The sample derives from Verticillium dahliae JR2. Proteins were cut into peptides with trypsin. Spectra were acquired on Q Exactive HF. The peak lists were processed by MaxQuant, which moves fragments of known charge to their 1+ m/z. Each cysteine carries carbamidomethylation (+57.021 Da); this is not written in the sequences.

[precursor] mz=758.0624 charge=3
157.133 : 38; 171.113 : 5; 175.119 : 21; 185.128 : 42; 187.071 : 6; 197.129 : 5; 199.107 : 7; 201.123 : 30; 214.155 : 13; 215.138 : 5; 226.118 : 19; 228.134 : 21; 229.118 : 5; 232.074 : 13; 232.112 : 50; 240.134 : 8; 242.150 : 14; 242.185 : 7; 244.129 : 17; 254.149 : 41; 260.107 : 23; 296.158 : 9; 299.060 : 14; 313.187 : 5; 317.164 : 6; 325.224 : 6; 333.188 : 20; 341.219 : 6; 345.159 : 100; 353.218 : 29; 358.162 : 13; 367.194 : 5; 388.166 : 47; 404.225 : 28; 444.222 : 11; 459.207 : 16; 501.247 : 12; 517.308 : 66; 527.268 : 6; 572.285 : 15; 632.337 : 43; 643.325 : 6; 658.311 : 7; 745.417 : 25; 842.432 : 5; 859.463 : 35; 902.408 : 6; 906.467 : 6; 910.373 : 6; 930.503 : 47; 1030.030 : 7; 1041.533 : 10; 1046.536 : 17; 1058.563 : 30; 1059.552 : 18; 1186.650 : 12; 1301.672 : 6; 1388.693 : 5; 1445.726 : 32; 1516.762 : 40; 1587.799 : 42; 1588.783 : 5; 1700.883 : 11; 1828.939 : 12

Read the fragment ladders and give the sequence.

A neutral mass of 2271.165 Da follows from the precursor at m/z 758.0624 with charge 3+.

The y ions, taken from the C-terminus, build up from water plus a proton (19.018):
y1 175.119: +156.101 = R
y3 333.188: +158.069 = a gap that may be A + S, or G + T (this step gives no order)
y4 404.225: +71.037 = A
y5 517.308: +113.083 = L/I
y6 632.337: +115.029 = D
y7 745.417: +113.080 = L/I
y8 859.463: +114.046 = N
y9 930.503: +71.040 = A
y10 1058.563: +128.060 = Q
y11 1186.650: +128.087 = K
y12 1301.672: +115.022 = D
y13 1388.693: +87.021 = S
y14 1445.726: +57.033 = G
y15 1516.762: +71.036 = A
y16 1587.799: +71.037 = A
y17 1700.883: +113.084 = L/I
y18 1828.939: +128.056 = Q
The whole peptide (MH+) lies 443.23 above the last y ion, matching residues not identified by this step

The b series goes from the N-terminus, and its starting value is a proton (1.007):
b2 185.128: +184.121 = a gap that may be A + L/I (this step gives no order)
b3 345.159: +160.031 = C(+57.02)
b4 444.222: +99.063 = V
b5 572.285: +128.063 = Q

From these steps alone: (184.121 Da)CVQLAAGSDKQANLDLA(158.069 Da)R. Any L could be I.

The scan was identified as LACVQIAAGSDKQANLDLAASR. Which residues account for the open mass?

- LA: calculated 184.121, observed 184.121
- AS: calculated 158.069, observed 158.069
The whole peptide comes to 2271.164 Da, against 2271.165 measured.

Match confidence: near certain
What each peak is: 175.119 [y1] | 333.188 [y3] | 404.225 [y4] | 517.308 [y5] | 632.337 [y6] | 745.417 [y7] | 859.463 [y8] | 930.503 [y9] | 1058.563 [y10] | 1186.650 [y11] | 1301.672 [y12] | 1388.693 [y13] | 1445.726 [y14] | 1516.762 [y15] | 1587.799 [y16] | 1700.883 [y17] | 1828.939 [y18] | 185.128 [b2] | 345.159 [b3] | 444.222 [b4] | 572.285 [b5] | 842.432 [y8-NH3] | 1041.533 [y10-NH3] | 906.467 [y18-NH3 2+] | 157.133 [a2] | 317.164 [a3] | 201.123 [int LD-CO] | 214.155 [int QI-CO] | 228.134 [int VQ] | 229.118 [int LD] | 232.074 [int AC] | 232.112 [int CV-CO] | 242.150 [int QI] | 244.129 [int DK] | 260.107 [int CV] | 313.187 [int QIA] | 341.219 [int VQI] | 388.166 [int CVQ] | 501.247 [int CVQI]